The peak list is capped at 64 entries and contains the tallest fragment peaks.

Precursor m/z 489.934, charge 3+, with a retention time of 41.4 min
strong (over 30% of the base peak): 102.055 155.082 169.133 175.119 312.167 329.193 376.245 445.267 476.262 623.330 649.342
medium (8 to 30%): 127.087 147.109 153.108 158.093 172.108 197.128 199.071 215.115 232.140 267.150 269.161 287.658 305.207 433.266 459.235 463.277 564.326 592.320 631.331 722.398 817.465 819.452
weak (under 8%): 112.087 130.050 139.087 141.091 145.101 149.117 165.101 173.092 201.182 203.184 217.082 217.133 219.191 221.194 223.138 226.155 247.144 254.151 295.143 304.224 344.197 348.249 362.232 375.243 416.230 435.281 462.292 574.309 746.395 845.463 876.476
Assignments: Imm-E (102.055); Imm-R-NH3 (112.087); GP-CO internal (127.087); GP internal (155.082); y1-NH3+ (158.093); y3++ (165.101); PV-CO internal (169.133); y1+ (175.119); PV internal (197.128); SE-H2O internal (199.071); y2-NH3+ (215.115); SE internal (217.082); y2+ (232.140); VF internal (247.144); GPV internal (254.151); FF-CO internal (267.150); FF internal (295.143); y5++ (312.167); y3+ (329.193); PVF internal (344.197); a1+ (348.249); b1+ (376.245); a2+ (435.281); b2-H2O+ (445.267); y4-NH3+ (459.235); b2+ (463.277); y4+ (476.262); a3+ (564.326); b3-H2O+ (574.309); b3+ (592.320); y5+ (623.330); b4-H2O+ (631.331); b4+ (649.342); y6+ (722.398); b5+ (746.395); y7+ (819.452); b6+ (845.463); y8+ (876.476)
Likeliest peptide: [iTRAQ8plex]-ASEGPVFFPGR
ID confidence: 0.99
Modifications: an iTRAQ 8-plex tag on the N-terminus | Molecular formula: C61[13C]7H102N17[15N]O18 | Monoisotopic mass: 1466.7825 Da | Cleavages seen: 10 of 10 | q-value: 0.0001 | Protein match: Phenylalanine--tRNA ligase beta subunit (FARSB, A0A452EKA8) | Measured neutral mass: 1466.780 Da

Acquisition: The sample under study is from Capra hircus. Sample conditions: strain: Anhui white goat; material: ovary; itraq mix: prepubertal and pubertal ovaries. Peptides were produced with trypsin as the protease. Spectrometer: Q Exactive HF.